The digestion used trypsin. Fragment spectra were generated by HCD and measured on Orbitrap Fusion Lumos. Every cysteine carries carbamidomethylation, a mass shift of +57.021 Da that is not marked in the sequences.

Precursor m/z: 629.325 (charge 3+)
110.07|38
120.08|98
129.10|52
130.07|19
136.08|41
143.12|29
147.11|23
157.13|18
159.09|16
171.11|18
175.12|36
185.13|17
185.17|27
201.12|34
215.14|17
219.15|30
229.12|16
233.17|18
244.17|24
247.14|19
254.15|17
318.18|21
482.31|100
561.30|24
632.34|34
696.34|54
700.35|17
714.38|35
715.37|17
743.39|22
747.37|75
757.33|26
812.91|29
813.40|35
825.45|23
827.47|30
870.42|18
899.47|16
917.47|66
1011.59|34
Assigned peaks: 175.12 y1, 561.30 y5, 632.34 y6, 747.37 y7, 917.47 y9, 757.33 b7, 870.42 b8, 899.47 y9-H2O
Candidates, best first:
1. AAQEIEDIVGIDATDAVR (90%)
Formula: C79H132N22O31 | Calculated monoisotopic mass: 1884.9429 Da | Intensity explained: 23% | Order not fixed by the main ion series: A1-D7, G10-I11, T14-V17